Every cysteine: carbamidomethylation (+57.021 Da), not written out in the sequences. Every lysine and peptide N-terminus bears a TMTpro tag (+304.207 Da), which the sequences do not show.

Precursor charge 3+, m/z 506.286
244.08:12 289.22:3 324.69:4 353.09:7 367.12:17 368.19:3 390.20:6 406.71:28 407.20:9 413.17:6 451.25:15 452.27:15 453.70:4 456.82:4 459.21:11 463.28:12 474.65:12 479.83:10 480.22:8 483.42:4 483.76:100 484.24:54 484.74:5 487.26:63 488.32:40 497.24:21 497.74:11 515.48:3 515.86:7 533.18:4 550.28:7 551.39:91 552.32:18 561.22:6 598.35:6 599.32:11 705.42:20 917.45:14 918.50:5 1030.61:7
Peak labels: 244.08 = y5++, 289.22 = y3+, 324.69 = b3++, 390.20 = y4+, 406.71 = y8++, 452.27 = b1+, 459.21 = b6++, 474.65 = y10-H2O++, 483.76 = y10++, 487.26 = y5+, 515.86 = b7++, 551.39 = b2+, 552.32 = b2+ 13C, 705.42 = b4+, 917.45 = b6+, 918.50 = b6+ 13C, 1030.61 = b7+
Proposed peptide: FVPGPDLPTGGR (0.99)
Molecular formula: C63[13C]7H110N16[15N]2O19
Monoisotopic mass: 1515.8370 Da
Protein match: DNA topoisomerase (ATP-hydrolyzing) (KY5_5972c, A0A291QGQ2)
Position in protein: 223-234

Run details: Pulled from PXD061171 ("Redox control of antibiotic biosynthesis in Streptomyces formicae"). Material from Streptomyces formicae was analysed. The peptides come from proteins digested with trypsin. Mass spectrometer Orbitrap Eclipse, fragmentation CID. Fragment m/z values are accurate only to about 0.5.